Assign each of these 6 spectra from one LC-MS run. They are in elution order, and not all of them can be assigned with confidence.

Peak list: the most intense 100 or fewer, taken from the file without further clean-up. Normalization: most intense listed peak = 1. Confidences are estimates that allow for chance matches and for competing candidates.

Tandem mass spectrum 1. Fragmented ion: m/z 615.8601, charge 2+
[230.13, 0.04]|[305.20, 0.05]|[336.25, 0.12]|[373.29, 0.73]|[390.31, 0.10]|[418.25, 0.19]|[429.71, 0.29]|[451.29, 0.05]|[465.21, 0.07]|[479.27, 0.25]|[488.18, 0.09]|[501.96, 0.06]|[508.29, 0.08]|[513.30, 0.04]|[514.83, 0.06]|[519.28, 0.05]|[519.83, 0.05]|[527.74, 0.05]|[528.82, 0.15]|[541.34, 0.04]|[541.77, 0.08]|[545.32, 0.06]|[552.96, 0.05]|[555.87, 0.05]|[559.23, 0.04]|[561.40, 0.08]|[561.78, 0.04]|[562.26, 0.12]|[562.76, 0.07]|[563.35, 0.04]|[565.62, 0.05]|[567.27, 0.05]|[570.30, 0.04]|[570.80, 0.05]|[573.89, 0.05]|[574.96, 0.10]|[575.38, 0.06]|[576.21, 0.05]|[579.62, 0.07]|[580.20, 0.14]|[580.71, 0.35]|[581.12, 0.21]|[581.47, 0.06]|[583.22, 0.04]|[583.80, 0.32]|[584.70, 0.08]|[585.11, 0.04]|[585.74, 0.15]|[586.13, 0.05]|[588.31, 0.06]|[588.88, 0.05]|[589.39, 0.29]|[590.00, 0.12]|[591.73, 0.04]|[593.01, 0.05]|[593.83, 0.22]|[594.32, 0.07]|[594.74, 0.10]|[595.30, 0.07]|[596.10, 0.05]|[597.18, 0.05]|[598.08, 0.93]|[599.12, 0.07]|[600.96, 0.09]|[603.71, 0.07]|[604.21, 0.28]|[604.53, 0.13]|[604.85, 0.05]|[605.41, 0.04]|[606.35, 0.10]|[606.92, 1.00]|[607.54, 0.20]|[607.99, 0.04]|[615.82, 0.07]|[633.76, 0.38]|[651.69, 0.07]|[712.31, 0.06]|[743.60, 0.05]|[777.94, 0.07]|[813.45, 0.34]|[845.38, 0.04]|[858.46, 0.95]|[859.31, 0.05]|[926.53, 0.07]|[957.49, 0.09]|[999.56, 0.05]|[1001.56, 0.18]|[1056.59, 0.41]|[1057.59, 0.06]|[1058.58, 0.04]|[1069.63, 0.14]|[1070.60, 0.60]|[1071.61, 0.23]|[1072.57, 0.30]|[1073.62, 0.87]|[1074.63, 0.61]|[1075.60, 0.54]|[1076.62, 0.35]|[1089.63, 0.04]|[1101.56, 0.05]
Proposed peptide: [+304.2071]-LTSHDVVR (confident)
Peak assignments: y3 373.29 | y4 488.18 | y6 712.31 | y7 813.45 | b1 418.25 | b2 519.28 | b3 606.35 | b5 858.46 | b5++ 429.71 | b6 957.49 | b6++ 479.27 | b7 1056.59 | b7++ 528.82 | b3-H2O 588.31 | b3-NH3 589.39 | a1 390.31 | p-H2O++ 606.92 | b5 isotope 859.31 | b7 isotope 1057.59

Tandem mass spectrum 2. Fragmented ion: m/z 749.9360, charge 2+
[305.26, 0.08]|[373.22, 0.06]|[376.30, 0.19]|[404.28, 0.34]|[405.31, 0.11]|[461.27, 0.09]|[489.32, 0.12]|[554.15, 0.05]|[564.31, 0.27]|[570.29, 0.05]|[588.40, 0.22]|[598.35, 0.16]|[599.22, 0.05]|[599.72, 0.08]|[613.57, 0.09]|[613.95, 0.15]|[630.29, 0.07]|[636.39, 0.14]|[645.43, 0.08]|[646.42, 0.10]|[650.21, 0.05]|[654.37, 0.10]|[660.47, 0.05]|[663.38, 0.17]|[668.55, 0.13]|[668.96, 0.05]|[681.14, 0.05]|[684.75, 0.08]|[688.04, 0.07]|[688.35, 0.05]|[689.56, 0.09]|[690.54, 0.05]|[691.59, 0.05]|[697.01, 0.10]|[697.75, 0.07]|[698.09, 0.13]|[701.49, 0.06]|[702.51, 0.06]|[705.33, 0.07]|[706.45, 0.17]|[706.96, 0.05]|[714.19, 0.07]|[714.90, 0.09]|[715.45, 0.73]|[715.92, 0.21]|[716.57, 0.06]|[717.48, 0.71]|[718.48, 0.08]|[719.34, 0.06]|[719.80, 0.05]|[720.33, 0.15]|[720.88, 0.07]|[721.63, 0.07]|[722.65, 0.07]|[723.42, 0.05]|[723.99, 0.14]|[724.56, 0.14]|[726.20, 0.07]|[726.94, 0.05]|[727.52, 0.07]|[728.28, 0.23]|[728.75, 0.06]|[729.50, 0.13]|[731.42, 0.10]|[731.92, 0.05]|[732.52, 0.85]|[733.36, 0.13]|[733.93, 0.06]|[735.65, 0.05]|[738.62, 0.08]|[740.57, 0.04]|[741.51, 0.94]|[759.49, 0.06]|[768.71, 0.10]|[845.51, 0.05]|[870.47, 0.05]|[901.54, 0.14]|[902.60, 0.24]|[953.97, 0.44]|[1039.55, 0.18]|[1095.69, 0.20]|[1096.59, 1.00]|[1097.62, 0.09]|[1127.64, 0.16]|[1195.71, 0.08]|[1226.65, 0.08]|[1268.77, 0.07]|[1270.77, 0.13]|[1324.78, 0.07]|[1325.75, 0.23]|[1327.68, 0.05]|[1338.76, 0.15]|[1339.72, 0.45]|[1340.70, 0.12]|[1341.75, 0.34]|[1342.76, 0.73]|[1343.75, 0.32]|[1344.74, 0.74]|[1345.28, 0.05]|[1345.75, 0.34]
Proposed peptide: [+304.2071]-VGHGTIQEVVR (fairly confident)
Peak assignments: y3 373.22 | y5 630.29 | y8 901.54 | y10 1095.69 | b1 404.28 | b2 461.27 | b3 598.35 | b10 1324.78 | a1 376.30 | a3 570.29 | b1 isotope 405.31 | b3 isotope 599.22

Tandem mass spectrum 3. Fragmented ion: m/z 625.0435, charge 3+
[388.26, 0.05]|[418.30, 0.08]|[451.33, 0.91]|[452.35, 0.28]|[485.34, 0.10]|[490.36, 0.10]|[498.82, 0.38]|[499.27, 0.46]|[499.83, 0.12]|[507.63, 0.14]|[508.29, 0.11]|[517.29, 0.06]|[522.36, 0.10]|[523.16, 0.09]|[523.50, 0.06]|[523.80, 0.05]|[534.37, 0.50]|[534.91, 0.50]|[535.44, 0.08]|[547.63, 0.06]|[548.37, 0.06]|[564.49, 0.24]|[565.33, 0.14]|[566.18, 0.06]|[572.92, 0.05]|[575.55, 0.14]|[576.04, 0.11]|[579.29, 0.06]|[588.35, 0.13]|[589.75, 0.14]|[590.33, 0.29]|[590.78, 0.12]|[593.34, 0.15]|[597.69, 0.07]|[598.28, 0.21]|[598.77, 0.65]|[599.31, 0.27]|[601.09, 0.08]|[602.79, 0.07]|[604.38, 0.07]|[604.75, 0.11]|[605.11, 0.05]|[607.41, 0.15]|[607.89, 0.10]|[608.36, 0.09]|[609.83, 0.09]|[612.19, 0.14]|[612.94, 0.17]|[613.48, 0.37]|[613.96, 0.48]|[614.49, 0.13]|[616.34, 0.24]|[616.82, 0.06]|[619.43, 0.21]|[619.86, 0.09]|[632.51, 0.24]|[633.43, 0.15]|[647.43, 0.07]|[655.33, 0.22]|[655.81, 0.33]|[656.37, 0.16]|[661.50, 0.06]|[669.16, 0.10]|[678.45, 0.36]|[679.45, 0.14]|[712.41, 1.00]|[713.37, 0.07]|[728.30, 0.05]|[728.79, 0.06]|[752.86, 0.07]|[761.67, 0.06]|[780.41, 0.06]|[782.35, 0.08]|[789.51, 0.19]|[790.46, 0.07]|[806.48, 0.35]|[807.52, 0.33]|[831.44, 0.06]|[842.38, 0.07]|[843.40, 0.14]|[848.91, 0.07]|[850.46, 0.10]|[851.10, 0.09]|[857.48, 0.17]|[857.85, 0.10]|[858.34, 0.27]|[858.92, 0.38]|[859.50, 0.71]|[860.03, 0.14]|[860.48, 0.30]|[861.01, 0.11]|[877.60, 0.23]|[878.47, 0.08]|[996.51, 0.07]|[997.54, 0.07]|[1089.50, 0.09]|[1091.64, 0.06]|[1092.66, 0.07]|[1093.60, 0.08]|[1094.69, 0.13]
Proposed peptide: [+304.2071]-LVDLNHAQNIK[+304.2071] (confident)
Peak assignments: y1 451.33 | y2 564.49 | y3 678.45 | y4 806.48 | y5 877.60 | y6++ 508.29 | b1 418.30 | b2 517.29 | b5 859.50 | b6 996.51 | b6++ 498.82 | b7++ 534.37 | b8++ 598.77 | b9++ 655.81 | y4-NH3 789.51 | a3 604.38 | y1 isotope 452.35 | y3 isotope 679.45 | y4-NH3 isotope 790.46 | y5 isotope 878.47

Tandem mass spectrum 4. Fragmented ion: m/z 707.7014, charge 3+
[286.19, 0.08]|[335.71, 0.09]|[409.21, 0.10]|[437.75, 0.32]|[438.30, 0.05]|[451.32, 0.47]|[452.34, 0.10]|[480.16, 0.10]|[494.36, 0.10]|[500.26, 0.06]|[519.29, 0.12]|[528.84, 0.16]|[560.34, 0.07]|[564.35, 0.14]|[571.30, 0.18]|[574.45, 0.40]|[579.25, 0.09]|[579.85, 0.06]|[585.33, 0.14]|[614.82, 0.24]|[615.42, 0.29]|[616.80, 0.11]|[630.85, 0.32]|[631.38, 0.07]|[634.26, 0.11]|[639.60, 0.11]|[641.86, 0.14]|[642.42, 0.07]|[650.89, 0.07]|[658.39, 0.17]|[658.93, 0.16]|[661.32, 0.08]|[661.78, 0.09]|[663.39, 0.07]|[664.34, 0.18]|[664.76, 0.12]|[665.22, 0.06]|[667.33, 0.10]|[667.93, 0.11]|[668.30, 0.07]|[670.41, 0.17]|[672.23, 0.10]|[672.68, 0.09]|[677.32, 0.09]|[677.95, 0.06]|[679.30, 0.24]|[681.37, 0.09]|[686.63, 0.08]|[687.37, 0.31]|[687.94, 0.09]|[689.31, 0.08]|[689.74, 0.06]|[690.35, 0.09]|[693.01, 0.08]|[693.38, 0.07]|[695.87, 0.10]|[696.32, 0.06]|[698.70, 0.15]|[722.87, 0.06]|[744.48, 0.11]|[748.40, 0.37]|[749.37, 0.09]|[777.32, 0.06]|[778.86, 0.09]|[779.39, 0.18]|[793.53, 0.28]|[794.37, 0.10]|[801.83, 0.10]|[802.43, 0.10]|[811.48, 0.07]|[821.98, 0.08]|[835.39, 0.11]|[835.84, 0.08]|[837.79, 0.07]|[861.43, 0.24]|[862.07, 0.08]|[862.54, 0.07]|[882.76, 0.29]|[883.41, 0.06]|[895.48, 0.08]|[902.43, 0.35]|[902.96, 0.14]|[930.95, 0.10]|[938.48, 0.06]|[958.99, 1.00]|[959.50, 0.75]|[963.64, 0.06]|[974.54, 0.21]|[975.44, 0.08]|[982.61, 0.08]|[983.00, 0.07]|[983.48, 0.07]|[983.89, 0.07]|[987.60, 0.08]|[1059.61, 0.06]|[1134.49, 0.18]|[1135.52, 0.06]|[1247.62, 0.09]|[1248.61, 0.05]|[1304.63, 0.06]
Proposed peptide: [+304.2071]-EHVFGLC[+57.0215]LLNDWSAR (confident)
Peak assignments: y4 519.29 | y5 634.26 | y6 748.40 | y7 861.43 | y8 974.54 | y9 1134.49 | y10 1247.62 | y11 1304.63 | b2 571.30 | b2++ 286.19 | b3 670.41 | b3++ 335.71 | b4++ 409.21 | b5++ 437.75 | b6 987.60 | b6++ 494.36 | b7++ 574.45 | b8++ 630.85 | b9++ 687.37 | b10++ 744.48 | b11++ 801.83 | b13++ 938.48 | a3 642.42 | y6 isotope 749.37 | y8 isotope 975.44 | y9 isotope 1135.52 | y10 isotope 1248.61

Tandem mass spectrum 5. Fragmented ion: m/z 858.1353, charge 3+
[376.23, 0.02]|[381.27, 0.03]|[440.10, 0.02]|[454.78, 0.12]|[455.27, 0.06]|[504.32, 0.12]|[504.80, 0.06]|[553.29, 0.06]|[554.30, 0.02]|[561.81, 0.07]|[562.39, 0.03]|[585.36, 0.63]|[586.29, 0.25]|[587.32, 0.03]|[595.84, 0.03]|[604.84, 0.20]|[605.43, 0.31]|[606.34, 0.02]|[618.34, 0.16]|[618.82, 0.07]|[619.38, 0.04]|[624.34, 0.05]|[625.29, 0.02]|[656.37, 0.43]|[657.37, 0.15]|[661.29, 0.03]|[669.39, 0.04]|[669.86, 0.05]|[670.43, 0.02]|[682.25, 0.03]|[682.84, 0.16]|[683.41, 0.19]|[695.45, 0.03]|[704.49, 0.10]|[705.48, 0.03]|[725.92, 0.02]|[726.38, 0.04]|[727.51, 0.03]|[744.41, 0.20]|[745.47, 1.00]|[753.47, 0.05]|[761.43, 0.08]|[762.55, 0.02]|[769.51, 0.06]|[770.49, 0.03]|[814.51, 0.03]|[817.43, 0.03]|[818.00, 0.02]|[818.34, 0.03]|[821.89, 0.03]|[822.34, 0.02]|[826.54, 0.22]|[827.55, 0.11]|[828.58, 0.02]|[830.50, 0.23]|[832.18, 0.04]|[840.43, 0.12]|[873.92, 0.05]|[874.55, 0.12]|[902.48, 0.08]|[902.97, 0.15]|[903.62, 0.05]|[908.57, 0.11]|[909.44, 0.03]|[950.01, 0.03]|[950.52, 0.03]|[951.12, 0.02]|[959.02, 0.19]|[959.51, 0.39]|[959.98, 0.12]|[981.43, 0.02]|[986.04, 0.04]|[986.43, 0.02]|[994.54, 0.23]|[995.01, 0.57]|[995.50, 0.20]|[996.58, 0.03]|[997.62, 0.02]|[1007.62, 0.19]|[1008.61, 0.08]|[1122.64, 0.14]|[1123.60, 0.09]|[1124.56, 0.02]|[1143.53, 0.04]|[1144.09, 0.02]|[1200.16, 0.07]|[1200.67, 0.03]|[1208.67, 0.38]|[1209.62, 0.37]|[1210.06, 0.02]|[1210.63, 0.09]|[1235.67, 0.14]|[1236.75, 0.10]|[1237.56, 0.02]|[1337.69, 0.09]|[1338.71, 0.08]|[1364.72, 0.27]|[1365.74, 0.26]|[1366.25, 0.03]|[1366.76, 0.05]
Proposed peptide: [+304.2071]-AGATVGFVDIEPDGLGLAPEALR (confident)
Peak assignments: y5 585.36 | y6 656.37 | y7 769.51 | y8 826.54 | y12 1208.67 | y12++ 604.84 | y13 1337.69 | y13++ 669.39 | y14++ 725.92 | b1 376.23 | b3 504.32 | b5 704.49 | b6 761.43 | b7 908.57 | b7++ 454.78 | b8 1007.62 | b9 1122.64 | b10 1235.67 | b10++ 618.34 | b11 1364.72 | b11++ 682.84 | b14++ 817.43 | b16++ 902.97 | b17++ 959.51 | b18++ 995.01 | y5 isotope 586.29 | y6 isotope 657.37 | b5 isotope 705.48 | b6 isotope 762.55 | y7 isotope 770.49 | y8 isotope 827.55 | b7 isotope 909.44 | b8 isotope 1008.61 | b9 isotope 1123.60 | b10 isotope 1236.75 | y13 isotope 1338.71 | b11 isotope 1365.74

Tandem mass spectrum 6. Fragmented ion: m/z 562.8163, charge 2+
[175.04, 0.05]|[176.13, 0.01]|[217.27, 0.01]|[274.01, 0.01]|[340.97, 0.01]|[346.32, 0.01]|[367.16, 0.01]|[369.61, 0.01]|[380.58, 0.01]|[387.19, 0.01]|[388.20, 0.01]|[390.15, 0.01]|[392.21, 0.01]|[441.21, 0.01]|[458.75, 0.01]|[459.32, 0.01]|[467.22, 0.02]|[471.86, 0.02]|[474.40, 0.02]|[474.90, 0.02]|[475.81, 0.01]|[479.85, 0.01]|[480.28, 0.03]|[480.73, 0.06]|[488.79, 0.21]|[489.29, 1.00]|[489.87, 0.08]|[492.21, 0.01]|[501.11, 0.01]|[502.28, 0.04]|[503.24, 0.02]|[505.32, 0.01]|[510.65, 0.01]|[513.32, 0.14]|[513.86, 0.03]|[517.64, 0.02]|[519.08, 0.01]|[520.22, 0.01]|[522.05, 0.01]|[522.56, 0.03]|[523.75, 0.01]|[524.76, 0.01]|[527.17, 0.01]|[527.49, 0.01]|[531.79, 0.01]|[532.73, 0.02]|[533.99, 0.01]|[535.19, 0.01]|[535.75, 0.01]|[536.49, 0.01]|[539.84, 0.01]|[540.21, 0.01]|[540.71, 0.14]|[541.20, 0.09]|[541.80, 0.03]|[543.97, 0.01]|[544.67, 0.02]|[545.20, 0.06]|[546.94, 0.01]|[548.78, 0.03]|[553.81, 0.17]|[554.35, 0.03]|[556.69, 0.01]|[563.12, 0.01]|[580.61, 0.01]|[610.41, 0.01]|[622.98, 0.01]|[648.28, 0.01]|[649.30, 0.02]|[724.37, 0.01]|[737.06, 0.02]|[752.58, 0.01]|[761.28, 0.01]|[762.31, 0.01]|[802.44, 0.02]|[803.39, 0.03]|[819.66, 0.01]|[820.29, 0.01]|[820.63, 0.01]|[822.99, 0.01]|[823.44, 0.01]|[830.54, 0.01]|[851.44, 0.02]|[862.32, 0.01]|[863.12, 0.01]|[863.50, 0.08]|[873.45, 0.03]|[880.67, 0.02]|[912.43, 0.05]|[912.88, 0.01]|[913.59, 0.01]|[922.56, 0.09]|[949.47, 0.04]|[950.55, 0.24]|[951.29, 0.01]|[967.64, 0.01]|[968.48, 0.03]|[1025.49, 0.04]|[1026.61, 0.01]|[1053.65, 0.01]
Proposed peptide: none found

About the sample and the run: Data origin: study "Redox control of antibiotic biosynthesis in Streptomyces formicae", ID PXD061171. Derived from Streptomyces formicae. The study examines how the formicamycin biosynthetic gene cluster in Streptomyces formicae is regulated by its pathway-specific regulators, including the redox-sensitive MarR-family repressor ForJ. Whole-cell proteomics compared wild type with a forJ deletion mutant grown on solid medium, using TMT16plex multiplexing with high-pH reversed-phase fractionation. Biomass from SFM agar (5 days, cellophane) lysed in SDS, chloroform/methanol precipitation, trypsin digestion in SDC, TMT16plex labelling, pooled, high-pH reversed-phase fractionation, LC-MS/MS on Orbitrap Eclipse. Sample details: material: whole-cell biomass; medium: SFM agar; time: 5 days growth. Digestion was done with trypsin. The peptide ions were fragmented by CID; the mass spectrometer was Orbitrap Eclipse. Fragments were measured at unit resolution, so match them within 0.5 m/z.